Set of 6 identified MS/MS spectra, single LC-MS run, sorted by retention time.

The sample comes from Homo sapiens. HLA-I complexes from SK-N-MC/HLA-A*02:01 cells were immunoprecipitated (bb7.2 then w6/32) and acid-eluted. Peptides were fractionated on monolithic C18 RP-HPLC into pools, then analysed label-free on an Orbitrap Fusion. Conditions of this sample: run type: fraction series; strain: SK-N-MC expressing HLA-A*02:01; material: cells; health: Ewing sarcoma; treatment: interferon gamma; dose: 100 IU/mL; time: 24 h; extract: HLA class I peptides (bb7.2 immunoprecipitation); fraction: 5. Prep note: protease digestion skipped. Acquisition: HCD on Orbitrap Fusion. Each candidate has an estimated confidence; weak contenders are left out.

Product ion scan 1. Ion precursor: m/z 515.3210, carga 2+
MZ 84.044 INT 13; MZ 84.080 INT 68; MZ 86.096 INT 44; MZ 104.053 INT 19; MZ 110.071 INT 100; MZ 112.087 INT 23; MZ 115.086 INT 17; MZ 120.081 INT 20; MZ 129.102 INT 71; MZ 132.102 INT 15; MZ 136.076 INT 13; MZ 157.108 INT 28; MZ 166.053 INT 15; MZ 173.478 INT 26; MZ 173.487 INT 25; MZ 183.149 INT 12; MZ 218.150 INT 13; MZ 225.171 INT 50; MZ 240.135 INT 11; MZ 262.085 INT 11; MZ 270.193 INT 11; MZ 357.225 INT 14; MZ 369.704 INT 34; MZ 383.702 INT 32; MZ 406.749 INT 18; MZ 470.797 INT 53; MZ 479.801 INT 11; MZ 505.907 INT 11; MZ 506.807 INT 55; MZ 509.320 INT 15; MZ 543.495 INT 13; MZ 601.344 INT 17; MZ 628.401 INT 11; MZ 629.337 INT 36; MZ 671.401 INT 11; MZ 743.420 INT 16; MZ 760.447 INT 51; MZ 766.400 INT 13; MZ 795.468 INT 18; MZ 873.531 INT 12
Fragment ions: 218.150 is y2 +KA; 760.447 is y7; 873.531 is y8 +L; 270.193 is b2 +RL; 509.320 is b5 +PAA; 406.749 is b7++ +FR; 470.797 is b8++ +K; 357.225 is y3-NH3; 743.420 is y7-NH3; 795.468 is b7-NH3; 506.807 is prec-NH3++; 240.135 is internal PAA; 671.401 is internal PAAFRK; 84.080 is imm. K-NH3; 86.096 is imm. L/I; 112.087 is imm. R-NH3; 120.081 is imm. F
Sequence: RLPAAFRKA
Certainty: 99%
Formula: C47H80N16O10
Observed mass: 1028.627 Da
Residues the ladder does not order: P3-A5, F6-R7

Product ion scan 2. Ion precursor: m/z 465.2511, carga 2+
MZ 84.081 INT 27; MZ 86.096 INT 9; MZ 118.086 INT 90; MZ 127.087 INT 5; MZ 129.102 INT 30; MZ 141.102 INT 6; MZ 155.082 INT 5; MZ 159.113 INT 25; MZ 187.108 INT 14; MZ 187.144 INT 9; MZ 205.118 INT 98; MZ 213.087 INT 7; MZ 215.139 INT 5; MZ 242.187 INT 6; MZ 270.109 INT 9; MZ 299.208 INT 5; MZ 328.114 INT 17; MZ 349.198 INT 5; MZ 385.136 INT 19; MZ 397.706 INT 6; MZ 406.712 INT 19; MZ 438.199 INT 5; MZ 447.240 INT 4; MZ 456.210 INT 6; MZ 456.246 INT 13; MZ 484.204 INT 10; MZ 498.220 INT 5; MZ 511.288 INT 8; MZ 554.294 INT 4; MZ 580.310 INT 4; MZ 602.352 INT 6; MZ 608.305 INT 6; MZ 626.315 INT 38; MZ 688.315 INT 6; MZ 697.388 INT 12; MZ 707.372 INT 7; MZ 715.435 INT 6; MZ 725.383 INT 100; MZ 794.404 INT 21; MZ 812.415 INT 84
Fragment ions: 118.086 is y1 +V; 205.118 is y2 +S; 688.315 is y7; 242.187 is b2 +KL; 299.208 is b3 +G; 511.288 is b5 +PD; 626.315 is b6 +D; 725.383 is b7 +V; 812.415 is b8 +S; 406.712 is b8++; 187.108 is y2-H2O; 608.305 is b6-H2O; 707.372 is b7-H2O; 794.404 is b8-H2O; 397.706 is b8-H2O++; 697.388 is a7; 456.246 is prec-H2O++; 127.087 is internal GP-CO; 155.082 is internal GP; 213.087 is internal PD; 270.109 is internal GPD; 328.114 is internal PDD; 385.136 is internal GPDD; 84.081 is imm. K-NH3; 86.096 is imm. L/I
Sequence: KLGPDDVSV
Certainty: 99%
Formula: C40H68N10O15
Observed mass: 928.488 Da
Residues the ladder does not order: K1-L2, P4-D5

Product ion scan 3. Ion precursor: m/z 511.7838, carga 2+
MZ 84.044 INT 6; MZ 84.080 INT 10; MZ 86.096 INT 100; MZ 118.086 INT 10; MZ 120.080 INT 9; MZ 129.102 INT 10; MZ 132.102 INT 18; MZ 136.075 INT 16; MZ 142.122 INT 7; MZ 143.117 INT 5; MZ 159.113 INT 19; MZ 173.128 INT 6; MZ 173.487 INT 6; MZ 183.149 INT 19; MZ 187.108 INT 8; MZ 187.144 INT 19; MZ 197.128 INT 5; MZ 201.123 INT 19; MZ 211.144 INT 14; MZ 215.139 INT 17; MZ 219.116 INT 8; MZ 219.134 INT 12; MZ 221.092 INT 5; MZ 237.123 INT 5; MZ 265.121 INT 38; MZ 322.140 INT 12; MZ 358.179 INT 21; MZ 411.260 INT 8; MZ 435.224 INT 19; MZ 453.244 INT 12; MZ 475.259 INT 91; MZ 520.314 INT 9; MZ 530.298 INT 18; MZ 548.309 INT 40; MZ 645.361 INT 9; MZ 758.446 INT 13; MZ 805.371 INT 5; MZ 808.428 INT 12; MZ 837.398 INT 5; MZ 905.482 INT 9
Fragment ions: 118.086 is y1 +V; 265.121 is y2 +M(+15.99); 475.259 is y4 +PI; 808.428 is y7 +YGL; 215.139 is b2 +IT; 435.224 is b4 +YG; 548.309 is b5 +L; 645.361 is b6 +P; 758.446 is b7 +I; 905.482 is b8 +M(+15.99); 201.123 is y2-CH4SO; 411.260 is y4-CH4SO; 197.128 is b2-H2O; 530.298 is b5-H2O; 187.144 is a2; 520.314 is a5; 183.149 is internal LP-CO; 211.144 is internal LP; 221.092 is internal YG; 322.140 is internal TYG; 358.179 is internal PIM(+15.99); 86.096 is imm. L/I; 136.075 is imm. Y
Sequence: ITYGLPIM(+15.99)V
Certainty: 99%
Formula: C48H79N9O13S
Observed mass: 1021.553 Da
Residues the ladder does not order: I1-T2, Y3-G4

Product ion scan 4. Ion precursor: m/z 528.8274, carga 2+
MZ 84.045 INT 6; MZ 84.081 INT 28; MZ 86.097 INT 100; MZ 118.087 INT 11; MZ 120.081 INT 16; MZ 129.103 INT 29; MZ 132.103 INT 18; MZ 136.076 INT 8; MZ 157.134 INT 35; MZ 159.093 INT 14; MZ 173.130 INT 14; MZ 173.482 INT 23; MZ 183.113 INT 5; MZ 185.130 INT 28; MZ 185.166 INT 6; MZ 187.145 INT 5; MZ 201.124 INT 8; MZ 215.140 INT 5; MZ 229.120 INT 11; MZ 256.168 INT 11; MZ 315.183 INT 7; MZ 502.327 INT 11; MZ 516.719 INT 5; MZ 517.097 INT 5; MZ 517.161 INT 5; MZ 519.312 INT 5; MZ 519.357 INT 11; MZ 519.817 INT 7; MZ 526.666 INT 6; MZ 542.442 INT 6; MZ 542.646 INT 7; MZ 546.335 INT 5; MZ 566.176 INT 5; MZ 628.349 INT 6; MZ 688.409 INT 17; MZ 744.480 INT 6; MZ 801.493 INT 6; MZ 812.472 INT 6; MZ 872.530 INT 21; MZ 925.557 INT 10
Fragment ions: 132.103 is y1 +L; 502.327 is y4 +KEL; 688.409 is y5 +W; 801.493 is y6 +L; 872.530 is y7 +A; 185.130 is b2 +AL; 256.168 is b3 +A; 812.472 is b7; 925.557 is b8 +L; 157.134 is a2; 315.183 is internal WK; 84.045 is imm. E-H2O; 84.081 is imm. K-NH3; 86.097 is imm. L/I; 159.093 is imm. W
Sequence: ALALWKELL
Certainty: 99%
Formula: C52H85N11O12
Observed mass: 1055.640 Da
Residues the ladder does not order: A1-L2, K6-E7

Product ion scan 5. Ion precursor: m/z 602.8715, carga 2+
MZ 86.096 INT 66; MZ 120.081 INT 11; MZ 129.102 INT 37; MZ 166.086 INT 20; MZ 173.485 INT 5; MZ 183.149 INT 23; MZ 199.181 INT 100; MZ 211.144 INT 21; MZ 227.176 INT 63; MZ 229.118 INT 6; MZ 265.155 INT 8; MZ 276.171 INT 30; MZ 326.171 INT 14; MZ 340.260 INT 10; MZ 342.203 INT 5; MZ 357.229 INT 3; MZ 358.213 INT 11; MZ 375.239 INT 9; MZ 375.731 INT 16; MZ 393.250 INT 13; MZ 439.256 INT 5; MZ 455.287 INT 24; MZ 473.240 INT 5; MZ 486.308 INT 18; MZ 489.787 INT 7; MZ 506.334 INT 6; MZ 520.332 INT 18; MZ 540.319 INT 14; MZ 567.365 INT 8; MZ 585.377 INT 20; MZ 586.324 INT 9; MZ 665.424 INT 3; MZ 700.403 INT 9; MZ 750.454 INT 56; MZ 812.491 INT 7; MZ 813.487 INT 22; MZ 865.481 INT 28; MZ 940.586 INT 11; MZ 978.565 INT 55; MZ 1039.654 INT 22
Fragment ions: 166.086 is y1 +F; 265.155 is y2 +V; 393.250 is y3 +K; 540.319 is y4 +F; 750.454 is y6 +PI; 375.731 is y6++; 865.481 is y7 +D; 978.565 is y8 +L; 489.787 is y8++; 227.176 is b2 +LI; 340.260 is b3 +L; 455.287 is b4 +D; 665.424 is b6 +PI; 812.491 is b7 +F; 940.586 is b8 +K; 1039.654 is b9 +V; 520.332 is b9++; 375.239 is y3-H2O; 199.181 is a2; 183.149 is internal PI-CO; 211.144 is internal PI; 229.118 is internal LD; 276.171 is internal FK; 326.171 is internal LDP; 342.203 is internal ILD; 358.213 is internal PIF; 439.256 is internal ILDP; 473.240 is internal DPIF; 486.308 is internal PIFK; 585.377 is internal PIFKV; 86.096 is imm. L/I; 120.081 is imm. F
Sequence: LILDPIFKVF
Certainty: 99%
Formula: C62H97N11O13
Observed mass: 1203.728 Da
Residues the ladder does not order: P5-I6

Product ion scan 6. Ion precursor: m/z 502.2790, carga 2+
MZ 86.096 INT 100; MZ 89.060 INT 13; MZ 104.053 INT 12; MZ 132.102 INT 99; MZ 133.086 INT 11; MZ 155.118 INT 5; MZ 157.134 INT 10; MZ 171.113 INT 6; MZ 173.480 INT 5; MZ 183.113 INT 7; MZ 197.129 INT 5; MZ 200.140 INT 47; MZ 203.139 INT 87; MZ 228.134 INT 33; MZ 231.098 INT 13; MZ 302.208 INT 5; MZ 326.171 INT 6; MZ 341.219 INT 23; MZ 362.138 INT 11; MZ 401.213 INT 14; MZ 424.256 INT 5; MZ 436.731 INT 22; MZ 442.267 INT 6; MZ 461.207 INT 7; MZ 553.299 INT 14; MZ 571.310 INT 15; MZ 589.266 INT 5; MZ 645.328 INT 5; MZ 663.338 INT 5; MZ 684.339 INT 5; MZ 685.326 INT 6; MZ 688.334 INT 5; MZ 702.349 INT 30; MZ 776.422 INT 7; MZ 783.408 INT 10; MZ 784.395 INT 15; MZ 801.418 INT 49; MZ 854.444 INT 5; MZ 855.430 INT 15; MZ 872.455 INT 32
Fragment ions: 132.102 is y1 +L; 203.139 is y2 +A; 302.208 is y3 +V; 663.338 is y6 +TEM; 776.422 is y7 +I; 228.134 is b2 +NL; 341.219 is b3 +I; 442.267 is b4 +T; 571.310 is b5 +E; 702.349 is b6 +M; 801.418 is b7 +V; 872.455 is b8 +A; 645.328 is y6-H2O; 424.256 is b4-H2O; 553.299 is b5-H2O; 684.339 is b6-H2O; 685.326 is b6-NH3; 783.408 is b7-H2O; 784.395 is b7-NH3; 854.444 is b8-H2O; 855.430 is b8-NH3; 200.140 is a2; 171.113 is internal VA; 231.098 is internal TE; 362.138 is internal TEM; 461.207 is internal TEMV; 86.096 is imm. L/I; 104.053 is imm. M
Sequence: NLITEMVAL
Certainty: 99%
Formula: C44H78N10O14S
Observed mass: 1002.543 Da
Residues the ladder does not order: N1-L2